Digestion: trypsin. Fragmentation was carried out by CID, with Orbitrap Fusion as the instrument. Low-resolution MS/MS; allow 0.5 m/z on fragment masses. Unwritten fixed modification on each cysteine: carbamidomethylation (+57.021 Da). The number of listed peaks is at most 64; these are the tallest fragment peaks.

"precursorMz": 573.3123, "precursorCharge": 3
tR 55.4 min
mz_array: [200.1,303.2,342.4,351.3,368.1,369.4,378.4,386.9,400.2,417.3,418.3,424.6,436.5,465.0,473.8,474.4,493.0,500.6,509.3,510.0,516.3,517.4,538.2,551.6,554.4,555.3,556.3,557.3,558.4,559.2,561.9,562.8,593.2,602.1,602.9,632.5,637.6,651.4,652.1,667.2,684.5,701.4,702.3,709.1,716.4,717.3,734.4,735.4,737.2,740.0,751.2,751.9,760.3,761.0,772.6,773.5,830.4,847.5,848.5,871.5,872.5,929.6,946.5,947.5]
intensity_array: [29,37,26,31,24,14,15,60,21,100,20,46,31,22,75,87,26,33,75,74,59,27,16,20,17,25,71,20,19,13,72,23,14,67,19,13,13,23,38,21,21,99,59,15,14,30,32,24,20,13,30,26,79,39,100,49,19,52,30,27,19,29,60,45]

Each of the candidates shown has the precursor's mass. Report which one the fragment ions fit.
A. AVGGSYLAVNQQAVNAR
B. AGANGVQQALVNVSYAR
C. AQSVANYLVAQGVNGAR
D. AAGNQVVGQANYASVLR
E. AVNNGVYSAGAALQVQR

Answer: C
Matching b and y ions: 2 for A, 3 for B, 17 for C, 4 for D and 4 for E.

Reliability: very strong
Peak identities:
y3 303.2
y4 417.3
y5 516.3
y7 701.4
y8(2+) 386.9
y9 871.5
y9(2+) 436.5
y10(2+) 493.0
y13(2+) 667.2
y15(2+) 760.3
b2 200.1
b7 734.4
b8 847.5
b8(2+) 424.6
b9 946.5
b9(2+) 473.8
b10(2+) 509.3
b12(2+) 602.1
b13(2+) 651.4
b15(2+) 737.2
y4-17 400.2
y6-18 555.3
b7-17 717.3
b9-18(2+) 465.0
y14(2+) or b7-18 716.4
b16(2+) or y8 772.6
y4 13C 418.3
y5 13C 517.4
y7 13C 702.3
b8 13C 848.5
y9 13C 872.5
b9 13C 947.5